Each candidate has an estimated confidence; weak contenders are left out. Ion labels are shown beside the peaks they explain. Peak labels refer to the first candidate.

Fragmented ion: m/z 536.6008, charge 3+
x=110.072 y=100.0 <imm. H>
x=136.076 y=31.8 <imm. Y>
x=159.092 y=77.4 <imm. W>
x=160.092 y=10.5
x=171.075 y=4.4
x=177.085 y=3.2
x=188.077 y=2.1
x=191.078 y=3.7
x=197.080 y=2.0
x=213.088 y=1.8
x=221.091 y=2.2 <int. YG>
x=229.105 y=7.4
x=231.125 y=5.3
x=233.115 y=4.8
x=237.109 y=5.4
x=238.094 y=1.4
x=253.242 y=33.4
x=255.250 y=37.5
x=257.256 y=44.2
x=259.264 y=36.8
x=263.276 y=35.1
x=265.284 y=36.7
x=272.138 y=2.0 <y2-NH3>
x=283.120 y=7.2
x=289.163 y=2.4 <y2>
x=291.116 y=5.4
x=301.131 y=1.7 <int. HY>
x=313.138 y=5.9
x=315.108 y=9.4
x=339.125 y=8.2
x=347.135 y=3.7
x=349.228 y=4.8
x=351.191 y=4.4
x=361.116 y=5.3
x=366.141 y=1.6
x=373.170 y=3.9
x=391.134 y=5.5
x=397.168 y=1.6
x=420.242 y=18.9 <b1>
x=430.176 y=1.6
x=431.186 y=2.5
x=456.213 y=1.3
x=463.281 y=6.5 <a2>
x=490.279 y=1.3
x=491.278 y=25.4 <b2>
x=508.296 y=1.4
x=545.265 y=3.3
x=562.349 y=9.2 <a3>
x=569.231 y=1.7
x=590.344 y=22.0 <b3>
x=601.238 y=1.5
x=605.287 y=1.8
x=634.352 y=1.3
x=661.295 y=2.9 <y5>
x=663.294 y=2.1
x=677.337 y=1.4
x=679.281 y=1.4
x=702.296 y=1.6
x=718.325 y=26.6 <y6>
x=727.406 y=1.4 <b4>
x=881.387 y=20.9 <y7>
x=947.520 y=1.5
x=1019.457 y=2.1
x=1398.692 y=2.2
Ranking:
1. [+304.2071]-DAVHYGGWENR, probability 99%
Mods: a TMTpro tag on the N-terminus; Molecular formula: C65[13C]7H103N19[15N]2O21; Matched intensity: 49%; Bonds covered: 7 of 10; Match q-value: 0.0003; Neutral mass: 1606.781 Da

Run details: Taxon: Cricetulus griseus. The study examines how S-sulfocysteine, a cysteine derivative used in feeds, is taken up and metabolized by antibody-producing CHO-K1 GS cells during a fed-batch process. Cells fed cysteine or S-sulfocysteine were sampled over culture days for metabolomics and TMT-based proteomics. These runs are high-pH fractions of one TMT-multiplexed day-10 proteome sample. Sample conditions: run type: fraction series; strain: CHO-K1 GS; material: cells; extract: tryptic peptides, high pH reversed-phase fraction; fraction: fraction 3. Proteins were subjected to digestion with trypsin. Measurements were performed with timsTOF Pro as the instrument.